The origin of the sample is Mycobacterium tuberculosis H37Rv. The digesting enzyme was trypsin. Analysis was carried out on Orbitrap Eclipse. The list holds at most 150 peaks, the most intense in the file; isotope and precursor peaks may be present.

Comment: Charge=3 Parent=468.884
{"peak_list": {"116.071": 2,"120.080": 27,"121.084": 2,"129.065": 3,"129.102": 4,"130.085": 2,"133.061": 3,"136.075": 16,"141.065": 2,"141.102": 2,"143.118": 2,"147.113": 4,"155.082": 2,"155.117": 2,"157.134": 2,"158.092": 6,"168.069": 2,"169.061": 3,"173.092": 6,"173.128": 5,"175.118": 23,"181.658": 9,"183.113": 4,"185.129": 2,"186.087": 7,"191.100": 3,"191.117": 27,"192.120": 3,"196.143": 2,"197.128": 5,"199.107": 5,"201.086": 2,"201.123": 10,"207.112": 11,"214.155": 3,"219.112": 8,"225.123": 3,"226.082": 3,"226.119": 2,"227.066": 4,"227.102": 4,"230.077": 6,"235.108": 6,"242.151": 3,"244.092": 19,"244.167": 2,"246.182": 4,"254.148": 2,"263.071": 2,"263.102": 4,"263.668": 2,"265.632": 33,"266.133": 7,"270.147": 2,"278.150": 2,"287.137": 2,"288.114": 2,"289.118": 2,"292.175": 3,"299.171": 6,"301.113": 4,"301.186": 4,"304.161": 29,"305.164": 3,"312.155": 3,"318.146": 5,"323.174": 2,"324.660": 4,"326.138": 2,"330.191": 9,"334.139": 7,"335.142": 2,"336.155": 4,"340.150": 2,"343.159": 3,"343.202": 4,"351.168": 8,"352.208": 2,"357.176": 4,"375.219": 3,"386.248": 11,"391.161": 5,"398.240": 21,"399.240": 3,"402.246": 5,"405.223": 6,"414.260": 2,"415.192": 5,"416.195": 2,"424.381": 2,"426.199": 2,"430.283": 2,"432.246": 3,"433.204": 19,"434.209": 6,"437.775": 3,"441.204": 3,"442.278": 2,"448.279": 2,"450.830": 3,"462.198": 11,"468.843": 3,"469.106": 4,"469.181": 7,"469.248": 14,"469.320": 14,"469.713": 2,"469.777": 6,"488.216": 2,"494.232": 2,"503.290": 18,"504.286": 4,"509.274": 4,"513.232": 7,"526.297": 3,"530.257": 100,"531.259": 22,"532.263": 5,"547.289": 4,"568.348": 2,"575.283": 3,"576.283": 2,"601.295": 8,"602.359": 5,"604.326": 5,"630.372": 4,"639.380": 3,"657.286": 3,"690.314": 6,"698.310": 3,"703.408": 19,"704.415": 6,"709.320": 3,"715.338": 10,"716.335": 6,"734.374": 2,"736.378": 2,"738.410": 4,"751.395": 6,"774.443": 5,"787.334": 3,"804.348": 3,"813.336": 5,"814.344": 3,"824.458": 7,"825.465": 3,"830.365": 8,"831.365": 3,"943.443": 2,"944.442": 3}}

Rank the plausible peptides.
AFDQIDNAPEER, confident

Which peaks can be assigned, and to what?
y1+ 175.118
y2+ 304.161
y3+ 433.204
y4+ 530.257
y4++ 265.632
y5+ 601.295
y6+ 715.338
y7+ 830.365
y8+ 943.443
b2+ 219.112
b3+ 334.139
b4+ 462.198
b5+ 575.283
b6+ 690.314
b7+ 804.348
y1-NH3+ 158.092
y2-NH3+ 287.137
y3-H2O+ 415.192
y4-NH3+ 513.232
y6-NH3+ 698.310
y7-NH3+ 813.336
a2+ 191.117
a5+ 547.289
int NA 186.087
int PE-CO 199.107
int QI-CO 214.155
int PE 227.102
int DN 230.077
int FD-CO 235.108
int QI 242.151
int DQ 244.092
int FD 263.102
int DNA 301.113
int IDN 343.159
int DQI 357.176
int FDQ 391.161
imm(F) 120.080
imm(F) M+1 121.084
a2+ M+1 192.120
y4++ M+1 266.133
y2+ M+1 305.164
b3+ M+1 335.142
y3-H2O+ M+1 416.195
y3+ M+1 434.209
y4+ M+1 531.259
y4+ M+2 532.263
b5+ M+1 576.283
y6+ M+1 716.335
y7-NH3+ M+1 814.344
y7+ M+1 831.365
y8+ M+1 944.442

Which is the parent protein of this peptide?
Elongation factor Tu (tuf, P9WNN1), residues 48 to 59.